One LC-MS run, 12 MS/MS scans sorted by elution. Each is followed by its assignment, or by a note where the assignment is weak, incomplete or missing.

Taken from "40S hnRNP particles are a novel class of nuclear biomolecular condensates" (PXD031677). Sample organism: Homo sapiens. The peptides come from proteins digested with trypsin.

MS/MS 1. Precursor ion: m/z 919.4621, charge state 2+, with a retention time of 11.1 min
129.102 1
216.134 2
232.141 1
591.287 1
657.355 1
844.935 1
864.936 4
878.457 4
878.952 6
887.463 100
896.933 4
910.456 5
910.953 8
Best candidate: ALSKQEM[+15.9949]ASASSSQR[+28.0313]GR (confidence 0.35) or anything else (confidence 0.65)
Peak annotations:
129.102 1 unknown
216.134 2 unknown
232.141 1 y2
591.287 1 y11^2+
657.355 1 b6
844.935 1 unknown
864.936 4 unknown
878.457 4 unknown
878.952 6 unknown
887.463 100 precursor-CH4SO^2+
896.933 4 unknown
910.456 5 precursor-H2O^2+
910.953 8 precursor-NH3^2+

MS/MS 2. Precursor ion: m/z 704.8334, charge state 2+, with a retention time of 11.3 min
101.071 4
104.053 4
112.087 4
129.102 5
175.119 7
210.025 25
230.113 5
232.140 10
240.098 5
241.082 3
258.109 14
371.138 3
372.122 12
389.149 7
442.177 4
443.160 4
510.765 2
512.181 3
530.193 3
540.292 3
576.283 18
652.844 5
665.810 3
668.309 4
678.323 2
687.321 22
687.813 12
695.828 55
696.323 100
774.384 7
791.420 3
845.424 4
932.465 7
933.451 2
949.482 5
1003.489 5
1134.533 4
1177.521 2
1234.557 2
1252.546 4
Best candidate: QEMASASSSQR[+14.0157]GR (confidence 0.85) or anything else (confidence 0.15)
Mass error: -0.2 ppm
Peak annotations:
101.071 4 a1
104.053 4 Imm-M
112.087 4 Imm-R-NH3
129.102 5 unknown
175.119 7 y1
210.025 25 unknown
230.113 5 a2
232.140 10 y2
240.098 5 b2-H2O
241.082 3 b2-NH3
258.109 14 b2
371.138 3 b3-H2O
372.122 12 b3-NH3
389.149 7 b3
442.177 4 b4-H2O
443.160 4 b4-NH3
510.765 2 y10^2+
512.181 3 unknown
530.193 3 b5-NH3
540.292 3 unknown
576.283 18 y11^2+
652.844 5 unknown
665.810 3 unknown
668.309 4 unknown
678.323 2 unknown
687.321 22 unknown
687.813 12 unknown
695.828 55 precursor-H2O^2+
696.323 100 precursor-NH3^2+
774.384 7 y7-NH3
791.420 3 y7
845.424 4 y8-NH3
932.465 7 unknown
933.451 2 unknown
949.482 5 y9
1003.489 5 y10-NH3
1134.533 4 y11-NH3
1177.521 2 b11
1234.557 2 b12
1252.546 4 unknown

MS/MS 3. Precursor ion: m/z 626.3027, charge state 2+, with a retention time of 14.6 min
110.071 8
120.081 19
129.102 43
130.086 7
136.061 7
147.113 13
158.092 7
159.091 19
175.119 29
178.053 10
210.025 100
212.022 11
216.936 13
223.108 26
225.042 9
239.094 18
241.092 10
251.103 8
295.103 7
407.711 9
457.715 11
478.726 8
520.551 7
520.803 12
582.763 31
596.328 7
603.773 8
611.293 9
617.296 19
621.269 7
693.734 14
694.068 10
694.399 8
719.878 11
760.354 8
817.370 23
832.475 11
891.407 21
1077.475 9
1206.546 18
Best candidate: SYR[+28.0313]GGGGGGGGWR (confidence 0.40) or anything else (confidence 0.60)
Peak annotations:
110.071 8 unknown
120.081 19 unknown
129.102 43 unknown
130.086 7 unknown
136.061 7 unknown
147.113 13 unknown
158.092 7 y1-NH3
159.091 19 Imm-W
175.119 29 y1
178.053 10 unknown
210.025 100 unknown
212.022 11 unknown
216.936 13 unknown
223.108 26 a2
225.042 9 unknown
239.094 18 unknown
241.092 10 unknown
251.103 8 b2
295.103 7 unknown
407.711 9 unknown
457.715 11 unknown
478.726 8 unknown
520.551 7 unknown
520.803 12 unknown
582.763 31 unknown
596.328 7 unknown
603.773 8 unknown
611.293 9 unknown
617.296 19 precursor-H2O^2+
621.269 7 unknown
693.734 14 unknown
694.068 10 unknown
694.399 8 unknown
719.878 11 unknown
760.354 8 y9
817.370 23 y10
832.475 11 unknown
891.407 21 b11
1077.475 9 unknown
1206.546 18 unknown

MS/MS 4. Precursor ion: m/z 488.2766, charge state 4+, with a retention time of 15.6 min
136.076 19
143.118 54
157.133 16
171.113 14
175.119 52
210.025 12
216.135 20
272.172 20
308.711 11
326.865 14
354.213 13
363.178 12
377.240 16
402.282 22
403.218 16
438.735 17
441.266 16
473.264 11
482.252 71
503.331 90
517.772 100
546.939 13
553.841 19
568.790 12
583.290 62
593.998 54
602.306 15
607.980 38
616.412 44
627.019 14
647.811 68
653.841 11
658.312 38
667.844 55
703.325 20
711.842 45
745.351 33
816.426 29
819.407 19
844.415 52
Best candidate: AVSREDSVKPGAHLTVK[+27.9949]K (confidence 0.45) or AVSREDSVKPGAHLT[+27.9949]VKK (confidence 0.30) or AVSREDSVKPGAHLTVKK[+27.9949] (confidence 0.10)
The fragments leave the site open.
Protein: Heterogeneous nuclear ribonucleoprotein A3 (HNRNPA3, P51991)
Residues: 110-127
Peak annotations (best match):
136.076 19 unknown
143.118 54 a2
157.133 16 unknown
171.113 14 b2
175.119 52 unknown
210.025 12 unknown
216.135 20 unknown
272.172 20 unknown
308.711 11 y5^2+
326.865 14 y9^3+
354.213 13 internal-KPGA
363.178 12 internal-PGAH
377.240 16 y6^2+
402.282 22 unknown
403.218 16 unknown
438.735 17 unknown
441.266 16 y8^2+
473.264 11 unknown
482.252 71 unknown
503.331 90 y4
517.772 100 unknown
546.939 13 unknown
553.841 19 y10^2+
568.790 12 unknown
583.290 62 unknown
593.998 54 y16^3+
602.306 15 unknown
607.980 38 unknown
616.412 44 y5
627.019 14 y17^3+
647.811 68 unknown
653.841 11 unknown
658.312 38 b6
667.844 55 b13^2+
703.325 20 unknown
711.842 45 unknown
745.351 33 b7
816.426 29 a8
819.407 19 unknown
844.415 52 b8

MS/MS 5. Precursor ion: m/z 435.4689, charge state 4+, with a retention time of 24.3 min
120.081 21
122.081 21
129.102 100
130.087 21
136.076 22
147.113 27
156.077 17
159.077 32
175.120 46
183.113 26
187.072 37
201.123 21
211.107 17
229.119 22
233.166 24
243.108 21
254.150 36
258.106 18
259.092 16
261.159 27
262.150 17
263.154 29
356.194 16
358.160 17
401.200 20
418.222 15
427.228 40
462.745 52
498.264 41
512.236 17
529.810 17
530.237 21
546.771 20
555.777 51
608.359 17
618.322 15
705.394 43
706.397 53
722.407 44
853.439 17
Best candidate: ATVEEVDAAMNARPHK (confidence 0.99)
Mass error: -0.2 ppm
Peak annotations:
120.081 21 unknown
122.081 21 unknown
129.102 100 y1-H2O
130.087 21 y1-NH3
136.076 22 unknown
147.113 27 y1
156.077 17 unknown
159.077 32 unknown
175.120 46 unknown
183.113 26 unknown
187.072 37 unknown
201.123 21 unknown
211.107 17 unknown
229.119 22 unknown
233.166 24 unknown
243.108 21 unknown
254.150 36 b3-H2O
258.106 18 internal-DAA
259.092 16 unknown
261.159 27 unknown
262.150 17 unknown
263.154 29 unknown
356.194 16 unknown
358.160 17 internal-VEE
401.200 20 b4
418.222 15 unknown
427.228 40 y7^2+
462.745 52 y8^2+
498.264 41 y9^2+
512.236 17 b5-H2O
529.810 17 unknown
530.237 21 b5
546.771 20 y10-H2O^2+
555.777 51 y10^2+
608.359 17 y5
618.322 15 unknown
705.394 43 unknown
706.397 53 unknown
722.407 44 y6
853.439 17 y7

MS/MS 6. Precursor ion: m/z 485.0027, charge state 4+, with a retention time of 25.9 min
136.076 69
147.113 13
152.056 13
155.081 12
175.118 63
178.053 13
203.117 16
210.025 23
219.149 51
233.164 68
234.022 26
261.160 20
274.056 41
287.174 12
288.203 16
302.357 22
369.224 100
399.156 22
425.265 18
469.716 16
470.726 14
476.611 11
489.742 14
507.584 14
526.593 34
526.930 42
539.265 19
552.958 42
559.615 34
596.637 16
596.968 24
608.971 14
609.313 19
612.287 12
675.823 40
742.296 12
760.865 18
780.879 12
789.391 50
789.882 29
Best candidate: IFVGGIKEDTEEH[+57.0215]HLR (confidence 0.40) or IFVGGIKEDTE[+57.0215]EHHLR (confidence 0.10) or IFVGGIKEDTEE[+57.0215]HHLR (confidence 0.10) or LFVGGIKEDTEE[+57.0215]HHLR (confidence 0.10) or anything else (confidence 0.30)
Peak annotations (best match):
136.076 69 unknown
147.113 13 unknown
152.056 13 unknown
155.081 12 unknown
175.118 63 y1
178.053 13 unknown
203.117 16 unknown
210.025 23 unknown
219.149 51 unknown
233.164 68 a2
234.022 26 unknown
261.160 20 b2
274.056 41 unknown
287.174 12 unknown
288.203 16 y2
302.357 22 unknown
369.224 100 unknown
399.156 22 unknown
425.265 18 y3
469.716 16 unknown
470.726 14 unknown
476.611 11 unknown
489.742 14 y7^2+
507.584 14 y12^3+
526.593 34 y13^3+
526.930 42 y13^3+ isotope
539.265 19 unknown
552.958 42 unknown
559.615 34 y14^3+
596.637 16 unknown
596.968 24 unknown
608.971 14 unknown
609.313 19 unknown
612.287 12 unknown
675.823 40 y10^2+
742.296 12 unknown
760.865 18 y12^2+
780.879 12 y13-NH3^2+
789.391 50 y13^2+
789.882 29 unknown

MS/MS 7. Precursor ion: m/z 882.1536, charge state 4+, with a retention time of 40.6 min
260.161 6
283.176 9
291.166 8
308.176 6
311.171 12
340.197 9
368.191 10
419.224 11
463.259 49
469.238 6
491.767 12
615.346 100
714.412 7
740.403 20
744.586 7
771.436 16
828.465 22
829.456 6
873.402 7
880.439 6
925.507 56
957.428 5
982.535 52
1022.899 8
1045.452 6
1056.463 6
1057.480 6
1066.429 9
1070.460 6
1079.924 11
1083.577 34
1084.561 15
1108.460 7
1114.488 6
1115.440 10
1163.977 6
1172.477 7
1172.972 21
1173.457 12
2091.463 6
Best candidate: SVGDGETVEFDVVEGEKGAEAANVTGPGGVPVQGSK plus an iron(III) ion in place of three protons (+52.911 Da), site not determined (confidence 0.40) or anything else (confidence 0.60)
Peak annotations:
260.161 6 unknown
283.176 9 unknown
291.166 8 y3
308.176 6 y6^2+
311.171 12 internal-PGGV
340.197 9 unknown
368.191 10 unknown
419.224 11 y4
463.259 49 y10^2+
469.238 6 internal-PVQGS
491.767 12 y11^2+
615.346 100 y6
714.412 7 y7
740.403 20 unknown
744.586 7 unknown
771.436 16 y8
828.465 22 y9
829.456 6 unknown
873.402 7 unknown
880.439 6 unknown
925.507 56 y10
957.428 5 unknown
982.535 52 y11
1022.899 8 unknown
1045.452 6 unknown
1056.463 6 unknown
1057.480 6 unknown
1066.429 9 unknown
1070.460 6 unknown
1079.924 11 b21^2+
1083.577 34 y12
1084.561 15 unknown
1108.460 7 unknown
1114.488 6 unknown
1115.440 10 b22^2+
1163.977 6 unknown
1172.477 7 b23^2+
1172.972 21 unknown
1173.457 12 unknown
2091.463 6 unknown

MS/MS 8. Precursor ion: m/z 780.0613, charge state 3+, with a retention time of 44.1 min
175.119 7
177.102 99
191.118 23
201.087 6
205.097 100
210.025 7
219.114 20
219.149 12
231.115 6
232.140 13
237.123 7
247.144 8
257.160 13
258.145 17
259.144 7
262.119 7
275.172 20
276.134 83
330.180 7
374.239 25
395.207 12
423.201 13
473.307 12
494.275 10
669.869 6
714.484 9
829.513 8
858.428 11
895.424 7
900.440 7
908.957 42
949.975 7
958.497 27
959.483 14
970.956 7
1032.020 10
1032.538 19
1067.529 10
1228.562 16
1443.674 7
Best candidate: GFAFVTFDDH[+57.0215]DTVDKIVVQK (confidence 0.50) or GFAFVTFDDHD[+57.0215]TVDKIVVQK (confidence 0.15) or anything else (confidence 0.35)
The fragments leave the site open.
Peak annotations (best match):
175.119 7 unknown
177.102 99 a2
191.118 23 internal-FA-CO
201.087 6 unknown
205.097 100 b2
210.025 7 unknown
219.114 20 internal-FA
219.149 12 internal-FV-CO
231.115 6 unknown
232.140 13 unknown
237.123 7 unknown
247.144 8 internal-FV
257.160 13 y2-H2O
258.145 17 y2-NH3
259.144 7 unknown
262.119 7 unknown
275.172 20 y2
276.134 83 b3
330.180 7 unknown
374.239 25 y3
395.207 12 a4
423.201 13 b4
473.307 12 y4
494.275 10 unknown
669.869 6 y11^2+
714.484 9 y6
829.513 8 y7
858.428 11 y14^2+
895.424 7 unknown
900.440 7 y15-NH3^2+
908.957 42 y15^2+
949.975 7 y16-NH3^2+
958.497 27 y16^2+
959.483 14 unknown
970.956 7 unknown
1032.020 10 y17^2+
1032.538 19 unknown
1067.529 10 y18^2+
1228.562 16 unknown
1443.674 7 unknown

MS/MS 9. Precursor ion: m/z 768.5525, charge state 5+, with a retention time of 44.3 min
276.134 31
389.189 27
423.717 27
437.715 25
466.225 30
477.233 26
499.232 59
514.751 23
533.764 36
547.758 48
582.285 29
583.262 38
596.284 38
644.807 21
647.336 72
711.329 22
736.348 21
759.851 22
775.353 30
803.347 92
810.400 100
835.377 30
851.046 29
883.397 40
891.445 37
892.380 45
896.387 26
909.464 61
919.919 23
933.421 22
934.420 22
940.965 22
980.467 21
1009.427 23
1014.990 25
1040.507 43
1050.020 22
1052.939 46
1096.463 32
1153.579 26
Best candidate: no confident match

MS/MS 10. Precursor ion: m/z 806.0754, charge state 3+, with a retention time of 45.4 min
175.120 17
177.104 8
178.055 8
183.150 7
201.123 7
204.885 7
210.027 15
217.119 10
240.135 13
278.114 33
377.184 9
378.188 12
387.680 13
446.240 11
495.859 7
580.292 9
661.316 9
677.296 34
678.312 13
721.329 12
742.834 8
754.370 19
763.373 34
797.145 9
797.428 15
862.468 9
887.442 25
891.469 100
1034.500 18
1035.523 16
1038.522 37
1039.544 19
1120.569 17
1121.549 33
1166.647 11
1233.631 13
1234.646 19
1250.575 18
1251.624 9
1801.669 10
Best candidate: DRYGGQPLFSEKFPTLW[+3.9949]SGAR (confidence 0.80) or anything else (confidence 0.20)
Peak annotations:
175.120 17 y1
177.104 8 unknown
178.055 8 unknown
183.150 7 unknown
201.123 7 unknown
204.885 7 unknown
210.027 15 unknown
217.119 10 unknown
240.135 13 unknown
278.114 33 internal-W[+3.9949]S
377.184 9 unknown
378.188 12 unknown
387.680 13 b7^2+
446.240 11 y8^2+
495.859 7 unknown
580.292 9 y5
661.316 9 unknown
677.296 34 b6
678.312 13 unknown
721.329 12 unknown
742.834 8 unknown
754.370 19 b13-H2O^2+
763.373 34 b13^2+
797.145 9 unknown
797.428 15 unknown
862.468 9 unknown
887.442 25 b8
891.469 100 y8
1034.500 18 b9
1035.523 16 unknown
1038.522 37 y9
1039.544 19 unknown
1120.569 17 unknown
1121.549 33 b10
1166.647 11 y10
1233.631 13 unknown
1234.646 19 unknown
1250.575 18 b11
1251.624 9 unknown
1801.669 10 unknown

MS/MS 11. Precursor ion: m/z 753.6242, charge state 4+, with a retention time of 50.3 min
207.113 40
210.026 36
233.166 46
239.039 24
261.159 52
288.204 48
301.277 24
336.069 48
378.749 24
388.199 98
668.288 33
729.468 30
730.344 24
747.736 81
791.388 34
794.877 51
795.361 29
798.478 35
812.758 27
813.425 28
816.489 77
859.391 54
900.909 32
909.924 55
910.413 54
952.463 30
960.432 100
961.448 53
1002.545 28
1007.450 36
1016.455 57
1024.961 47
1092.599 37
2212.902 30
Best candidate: KLFIGGLSFETTEESLRNYYEQW[+15.9949]GK (confidence 0.35) or anything else (confidence 0.65)
Peak annotations:
207.113 40 unknown
210.026 36 unknown
233.166 46 unknown
239.039 24 unknown
261.159 52 unknown
288.204 48 unknown
301.277 24 unknown
336.069 48 unknown
378.749 24 unknown
388.199 98 y3-H2O
668.288 33 unknown
729.468 30 b7
730.344 24 y11^2+
747.736 81 unknown
791.388 34 unknown
794.877 51 y12^2+
795.361 29 unknown
798.478 35 b8-H2O
812.758 27 unknown
813.425 28 unknown
816.489 77 b8
859.391 54 y13^2+
900.909 32 y14-H2O^2+
909.924 55 y14^2+
910.413 54 unknown
952.463 30 unknown
960.432 100 y15^2+
961.448 53 unknown
1002.545 28 unknown
1007.450 36 unknown
1016.455 57 y16-NH3^2+
1024.961 47 y16^2+
1092.599 37 b10
2212.902 30 unknown

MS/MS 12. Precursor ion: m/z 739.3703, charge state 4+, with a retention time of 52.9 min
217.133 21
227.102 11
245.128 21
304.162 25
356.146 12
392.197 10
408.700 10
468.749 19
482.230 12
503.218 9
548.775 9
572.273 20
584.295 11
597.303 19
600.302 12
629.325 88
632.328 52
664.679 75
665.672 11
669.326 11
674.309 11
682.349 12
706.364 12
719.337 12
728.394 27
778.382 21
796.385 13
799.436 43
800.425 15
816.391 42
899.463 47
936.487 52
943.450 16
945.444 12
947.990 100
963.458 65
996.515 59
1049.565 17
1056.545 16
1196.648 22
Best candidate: GQKEEPFFPPPEEFVFIHAVPVEER (confidence 0.99)
Mass error: -4.4 ppm
Protein: Heterogeneous nuclear ribonucleoprotein U-like protein 2 (HNRNPUL2, Q1KMD3)
Residues: 415-439
Peak annotations:
217.133 21 internal-PF-CO
227.102 11 internal-EP
245.128 21 internal-PF
304.162 25 y2
356.146 12 internal-EEP
392.197 10 internal-PFF
408.700 10 b7^2+
468.749 19 y8^2+
482.230 12 b8^2+
503.218 9 internal-EEPF
548.775 9 unknown
572.273 20 b5
584.295 11 unknown
597.303 19 unknown
600.302 12 unknown
629.325 88 y5
632.328 52 y16^3+
664.679 75 y17^3+
665.672 11 unknown
669.326 11 b6
674.309 11 unknown
682.349 12 unknown
706.364 12 unknown
719.337 12 unknown
728.394 27 y6
778.382 21 unknown
796.385 13 unknown
799.436 43 y7
800.425 15 unknown
816.391 42 b7
899.463 47 y15^2+
936.487 52 y8
943.450 16 unknown
945.444 12 b8-H2O
947.990 100 y16^2+
963.458 65 b8
996.515 59 y17^2+
1049.565 17 y9
1056.545 16 unknown
1196.648 22 y10